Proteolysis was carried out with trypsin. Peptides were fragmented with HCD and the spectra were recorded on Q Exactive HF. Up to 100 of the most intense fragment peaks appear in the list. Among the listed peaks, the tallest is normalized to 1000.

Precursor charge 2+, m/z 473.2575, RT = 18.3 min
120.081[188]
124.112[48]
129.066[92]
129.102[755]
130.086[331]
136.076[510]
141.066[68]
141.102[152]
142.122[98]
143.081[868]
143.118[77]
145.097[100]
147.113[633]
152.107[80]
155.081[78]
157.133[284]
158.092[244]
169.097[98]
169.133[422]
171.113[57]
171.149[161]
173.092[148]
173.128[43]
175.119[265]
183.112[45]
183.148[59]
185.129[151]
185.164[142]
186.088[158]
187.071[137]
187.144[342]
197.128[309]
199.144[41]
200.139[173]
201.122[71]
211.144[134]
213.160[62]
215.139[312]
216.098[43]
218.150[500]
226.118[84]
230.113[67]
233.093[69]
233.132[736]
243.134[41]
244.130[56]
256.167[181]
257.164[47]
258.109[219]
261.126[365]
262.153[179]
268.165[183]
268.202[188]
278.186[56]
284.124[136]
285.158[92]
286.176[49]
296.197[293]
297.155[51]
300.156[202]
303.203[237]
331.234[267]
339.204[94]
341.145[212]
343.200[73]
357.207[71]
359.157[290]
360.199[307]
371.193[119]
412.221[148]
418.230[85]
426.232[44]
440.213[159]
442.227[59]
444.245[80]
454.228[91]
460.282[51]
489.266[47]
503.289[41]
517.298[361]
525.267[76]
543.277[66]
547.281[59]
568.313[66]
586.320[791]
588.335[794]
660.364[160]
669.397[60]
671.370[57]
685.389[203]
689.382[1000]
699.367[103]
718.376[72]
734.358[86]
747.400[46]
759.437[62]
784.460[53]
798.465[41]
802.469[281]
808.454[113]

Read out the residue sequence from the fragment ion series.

The precursor has m/z 473.2575 and charge 2+, which gives a neutral mass of 944.500 Da.

Take water plus a proton (19.018) as the start and read the y series from the C-terminus:
y1 147.113: +128.095 = K
y? 303.203: +156.090 = a mass that would fit R, or G + V
y? 418.230: +115.027 = D
y? 489.266: +71.036 = A
y? 586.320: +97.054 = P
y? 685.389: +99.069 = V
y? 798.465: +113.076 = L/I
From: last y ion; to: whole peptide (MH+); difference: 147.04 = M(+15.99)

b series, N-terminal end first, starting from the mass of a proton (1.007):
b2 261.126: +260.119 = a mass that would fit L/I + M(+15.99), or P + Y
b3 360.199: +99.073 = V

Putting the steps together: M[Oxidation]LVPAD[156.090 Da]K. This is not a full sequence. Any L could be I.

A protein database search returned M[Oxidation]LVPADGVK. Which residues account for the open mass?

GV weighs 156.090, for the gap of 156.090.
Its calculated mass is 944.500 Da, and the precursor gives 944.500.

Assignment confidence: high, 99%
Fragment matches:
- y1-H2O, 129.102
- y1-NH3, 130.086
- y1, 147.113
- b2-CH4SO, 197.128
- a2, 233.132
- b2, 261.126
- internal-VPA, 268.165
- internal-PAD, 284.124
- y3-NH3, 286.176
- b3-CH4SO, 296.197
- y3, 303.203
- internal-PADG, 341.145
- y7++, 343.200
- b3, 360.199
- y4, 418.230
- internal-PADGV, 440.213
- y5, 489.266
- y6-H2O, 568.313
- y6, 586.320
- y7, 685.389
- y8, 798.465